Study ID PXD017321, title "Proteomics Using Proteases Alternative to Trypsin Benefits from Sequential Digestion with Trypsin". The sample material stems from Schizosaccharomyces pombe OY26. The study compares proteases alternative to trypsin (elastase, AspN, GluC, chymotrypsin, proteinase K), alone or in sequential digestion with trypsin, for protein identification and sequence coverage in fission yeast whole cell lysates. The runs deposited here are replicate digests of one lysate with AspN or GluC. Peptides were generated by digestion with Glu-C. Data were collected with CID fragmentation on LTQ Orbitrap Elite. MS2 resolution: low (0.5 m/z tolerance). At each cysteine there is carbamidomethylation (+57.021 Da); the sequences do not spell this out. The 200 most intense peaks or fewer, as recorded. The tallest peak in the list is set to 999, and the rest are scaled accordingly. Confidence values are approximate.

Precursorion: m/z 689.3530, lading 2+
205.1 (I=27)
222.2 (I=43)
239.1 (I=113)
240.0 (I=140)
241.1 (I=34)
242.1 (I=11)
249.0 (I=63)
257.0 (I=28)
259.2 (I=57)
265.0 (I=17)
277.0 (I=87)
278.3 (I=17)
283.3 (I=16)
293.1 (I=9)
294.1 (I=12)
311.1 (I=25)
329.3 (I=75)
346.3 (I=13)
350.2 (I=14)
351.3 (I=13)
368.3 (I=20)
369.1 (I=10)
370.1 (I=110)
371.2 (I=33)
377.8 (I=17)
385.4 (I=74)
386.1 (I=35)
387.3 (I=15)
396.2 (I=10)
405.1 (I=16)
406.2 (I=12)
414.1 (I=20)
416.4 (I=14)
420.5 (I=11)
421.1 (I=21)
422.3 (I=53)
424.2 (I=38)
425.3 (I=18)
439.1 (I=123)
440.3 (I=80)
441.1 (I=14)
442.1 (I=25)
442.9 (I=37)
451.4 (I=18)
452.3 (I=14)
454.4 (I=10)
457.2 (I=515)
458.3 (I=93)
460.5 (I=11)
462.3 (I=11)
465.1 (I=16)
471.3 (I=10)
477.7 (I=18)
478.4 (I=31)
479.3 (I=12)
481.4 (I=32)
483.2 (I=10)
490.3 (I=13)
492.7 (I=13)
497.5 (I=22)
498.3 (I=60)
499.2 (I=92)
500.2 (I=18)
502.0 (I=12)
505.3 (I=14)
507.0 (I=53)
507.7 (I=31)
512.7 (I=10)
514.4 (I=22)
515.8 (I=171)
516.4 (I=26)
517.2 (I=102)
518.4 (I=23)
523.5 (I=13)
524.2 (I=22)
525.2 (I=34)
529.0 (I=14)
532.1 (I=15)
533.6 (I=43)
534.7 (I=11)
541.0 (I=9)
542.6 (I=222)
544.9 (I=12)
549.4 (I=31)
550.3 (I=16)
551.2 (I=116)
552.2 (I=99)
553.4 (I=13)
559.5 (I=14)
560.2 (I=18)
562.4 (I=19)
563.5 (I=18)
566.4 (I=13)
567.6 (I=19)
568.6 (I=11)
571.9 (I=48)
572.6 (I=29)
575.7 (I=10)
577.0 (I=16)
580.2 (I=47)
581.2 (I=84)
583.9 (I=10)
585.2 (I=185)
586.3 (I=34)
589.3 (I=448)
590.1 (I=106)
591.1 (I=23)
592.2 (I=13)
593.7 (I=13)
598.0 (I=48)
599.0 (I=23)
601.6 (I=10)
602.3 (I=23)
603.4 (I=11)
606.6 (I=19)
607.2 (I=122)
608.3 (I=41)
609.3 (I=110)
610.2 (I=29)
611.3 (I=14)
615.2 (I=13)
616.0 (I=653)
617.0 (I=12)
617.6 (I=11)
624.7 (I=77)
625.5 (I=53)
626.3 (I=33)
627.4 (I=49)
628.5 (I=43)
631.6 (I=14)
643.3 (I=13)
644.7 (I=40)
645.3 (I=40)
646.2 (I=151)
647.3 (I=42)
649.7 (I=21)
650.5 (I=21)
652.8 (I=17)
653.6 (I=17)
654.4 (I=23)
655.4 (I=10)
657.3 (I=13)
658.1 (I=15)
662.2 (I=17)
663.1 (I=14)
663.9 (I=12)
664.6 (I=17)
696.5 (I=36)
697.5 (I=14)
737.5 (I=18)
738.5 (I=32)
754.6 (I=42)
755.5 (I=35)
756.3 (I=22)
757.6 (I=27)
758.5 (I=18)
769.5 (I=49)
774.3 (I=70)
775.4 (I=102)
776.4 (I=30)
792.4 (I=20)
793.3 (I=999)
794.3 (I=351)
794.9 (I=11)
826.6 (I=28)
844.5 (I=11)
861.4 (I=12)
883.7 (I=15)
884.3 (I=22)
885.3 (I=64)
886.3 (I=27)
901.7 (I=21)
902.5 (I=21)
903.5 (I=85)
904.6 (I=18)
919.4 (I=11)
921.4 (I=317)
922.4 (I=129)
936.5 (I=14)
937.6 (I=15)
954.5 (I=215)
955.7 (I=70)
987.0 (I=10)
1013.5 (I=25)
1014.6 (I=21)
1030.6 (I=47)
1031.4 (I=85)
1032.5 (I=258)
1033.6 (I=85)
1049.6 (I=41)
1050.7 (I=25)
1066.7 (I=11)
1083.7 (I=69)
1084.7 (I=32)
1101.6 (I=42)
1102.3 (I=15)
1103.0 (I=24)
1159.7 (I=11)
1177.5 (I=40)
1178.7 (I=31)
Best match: AEKQKPSGKFEE
Confidence: near certain
Other contenders: none in contention
Mods: none
Elemental formula: C60H96N16O21
Theoretical neutral mass: 1376.6936 Da
Intensity explained: 49%
Cleavages seen: 9 of 11
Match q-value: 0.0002
Organism: Schizosaccharomyces pombe
Measured neutral mass: 1376.691 Da
Matched peaks:
277.0,y2
311.1,b3-18
329.3,b3
424.2,y3
439.1,b4-18
457.2,b4
458.3,b4 M+1
552.2,y4
553.4,y4 M+1
585.2,b5
586.3,b5 M+1
589.3,y10^2+
609.3,y5
610.2,y5 M+1
616.0,b11^2+
775.4,y7-18
793.3,y7
794.3,y7 M+1
921.4,y8
922.4,y8 M+1
954.5,b9
955.7,b9 M+1
1032.5,y9-17
1033.6,y9-17 M+1
1049.6,y9
1050.7,y9 M+1
1101.6,b10
1177.5,y10
1178.7,y10 M+1